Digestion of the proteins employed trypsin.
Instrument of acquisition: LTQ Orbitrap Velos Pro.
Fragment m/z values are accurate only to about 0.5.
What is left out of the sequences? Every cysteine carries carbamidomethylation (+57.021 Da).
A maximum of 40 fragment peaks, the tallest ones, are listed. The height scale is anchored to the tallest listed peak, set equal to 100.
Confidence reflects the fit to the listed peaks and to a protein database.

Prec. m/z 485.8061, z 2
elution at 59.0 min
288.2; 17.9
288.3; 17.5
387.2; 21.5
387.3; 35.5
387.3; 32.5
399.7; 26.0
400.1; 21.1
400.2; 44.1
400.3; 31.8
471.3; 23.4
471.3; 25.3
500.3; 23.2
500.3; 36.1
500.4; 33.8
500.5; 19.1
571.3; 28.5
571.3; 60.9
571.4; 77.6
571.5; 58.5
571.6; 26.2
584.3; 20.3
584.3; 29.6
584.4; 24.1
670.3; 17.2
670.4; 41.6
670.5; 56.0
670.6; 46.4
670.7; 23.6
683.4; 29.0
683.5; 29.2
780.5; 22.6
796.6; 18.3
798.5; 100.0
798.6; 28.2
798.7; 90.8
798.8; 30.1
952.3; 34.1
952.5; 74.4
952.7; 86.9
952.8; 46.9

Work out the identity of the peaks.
{"288.2": "y(2)", "387.3": "y(3)", "500.3": "y(4)", "571.4": "y(5)", "670.5": "y(6)", "798.5": "y(7)", "400.2": "b(4)", "471.3": "b(5)", "584.3": "b(6)", "683.5": "b(7)", "796.6": "b(8)"}

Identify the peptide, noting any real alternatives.
ATQVALVLR [confident, 99%]

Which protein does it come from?
Large ribosomal subunit protein uL13 (rplM, Q6MSQ6, Mycoplasma mycoides), residues 30 to 38.

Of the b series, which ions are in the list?
b4, b5, b6, b7 and b8.

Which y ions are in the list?
y2, y3, y4, y5, y6 and y7.

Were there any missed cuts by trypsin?
No missed sites.